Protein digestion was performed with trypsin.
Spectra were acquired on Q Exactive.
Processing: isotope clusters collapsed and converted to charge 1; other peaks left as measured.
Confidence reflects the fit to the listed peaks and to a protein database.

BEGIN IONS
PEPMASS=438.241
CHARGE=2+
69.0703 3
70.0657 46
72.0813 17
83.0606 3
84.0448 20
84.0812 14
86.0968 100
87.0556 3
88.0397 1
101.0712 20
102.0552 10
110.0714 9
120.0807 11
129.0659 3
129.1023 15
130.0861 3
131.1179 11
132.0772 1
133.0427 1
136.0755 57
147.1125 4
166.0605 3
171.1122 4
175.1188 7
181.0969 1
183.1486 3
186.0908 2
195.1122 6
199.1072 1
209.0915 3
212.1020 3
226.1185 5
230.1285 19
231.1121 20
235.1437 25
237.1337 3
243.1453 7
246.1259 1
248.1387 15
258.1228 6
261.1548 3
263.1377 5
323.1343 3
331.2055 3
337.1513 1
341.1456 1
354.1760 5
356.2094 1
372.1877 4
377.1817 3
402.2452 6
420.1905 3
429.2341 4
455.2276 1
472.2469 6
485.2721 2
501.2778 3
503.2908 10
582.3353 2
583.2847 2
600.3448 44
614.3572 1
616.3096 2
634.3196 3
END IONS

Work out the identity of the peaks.
y1 +R = 175.1188 | y3 +GV = 331.2055 | y4 +A = 402.2452 | y5 +T = 503.2908 | y6 +P = 600.3448 | y5-H2O^2+ = 243.1453 | y6-H2O = 582.3353 | b2-H2O = 258.1228 | a1 = 101.0712 | a2 = 248.1387 | parent-H2O^2+ = 429.2341 | imm P = 70.0657 | imm V = 72.0813 | imm Q-NH3 = 84.0448 | imm F = 120.0807

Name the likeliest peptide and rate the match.
  QFPTAGVR (almost certain, 99%)

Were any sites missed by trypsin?
Missed sites: 0.

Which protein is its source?
Calsyntenin-2 (CLSTN2, Q9H4D0), residues 592 to 599.